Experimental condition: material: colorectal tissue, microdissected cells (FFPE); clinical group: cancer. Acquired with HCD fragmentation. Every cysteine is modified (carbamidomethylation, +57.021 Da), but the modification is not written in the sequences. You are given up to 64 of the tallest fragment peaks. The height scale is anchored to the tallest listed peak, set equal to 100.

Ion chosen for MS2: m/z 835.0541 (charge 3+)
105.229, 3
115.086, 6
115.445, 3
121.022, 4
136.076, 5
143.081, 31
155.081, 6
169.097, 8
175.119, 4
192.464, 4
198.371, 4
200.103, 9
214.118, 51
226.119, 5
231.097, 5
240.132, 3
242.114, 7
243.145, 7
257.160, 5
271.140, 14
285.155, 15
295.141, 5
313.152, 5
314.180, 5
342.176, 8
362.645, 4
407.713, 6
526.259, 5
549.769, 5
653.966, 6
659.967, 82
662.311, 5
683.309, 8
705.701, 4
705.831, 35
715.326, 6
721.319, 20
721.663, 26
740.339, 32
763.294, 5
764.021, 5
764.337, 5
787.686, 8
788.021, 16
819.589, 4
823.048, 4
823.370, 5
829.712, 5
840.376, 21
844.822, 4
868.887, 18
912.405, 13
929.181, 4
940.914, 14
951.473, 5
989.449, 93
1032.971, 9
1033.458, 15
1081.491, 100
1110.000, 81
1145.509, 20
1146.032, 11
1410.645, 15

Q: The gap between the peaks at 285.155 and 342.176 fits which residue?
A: A residue mass of 57.021, that of glycine (G), matches the observed gap of 57.021.

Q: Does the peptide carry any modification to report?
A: None to report.

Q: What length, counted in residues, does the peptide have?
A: 27 residues.

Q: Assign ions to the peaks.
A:
y_1: 175.12
y_7++: 407.71
y_12++: 662.31
y_13: 1410.65
y_13++: 705.83
y_16++: 840.38
y_17++: 868.89
y_18++: 912.41
y_19++: 940.91
y_20++: 989.45
y_21++: 1032.97
y_22++: 1081.49
y_23++: 1110.00
y_24++: 1145.51
b_2: 143.08
b_3: 214.12
b_4: 285.16
b_5: 342.18
b_7: 526.26
a_2: 115.09
a_4: 257.16
a_5: 314.18
int GP: 155.08
int AP: 169.10
int AAG: 200.10
int AGP: 226.12
int GPS: 242.11
int AAAG: 271.14
int AGPS: 313.15

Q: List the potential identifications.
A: AAAAGPSPGSGPGDSPEGPEGEAPERR 99%

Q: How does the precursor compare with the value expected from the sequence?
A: The m/z should be 835.0530 in theory, so the error is +1.3 ppm.

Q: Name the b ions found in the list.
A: b2, b3, b4, b5 and b7.

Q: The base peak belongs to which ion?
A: m/z 1081.491 is due to y_22++, that is, the last 22 residues (PSPGSGPGDSPEGPEGEAPERR), charge 2+.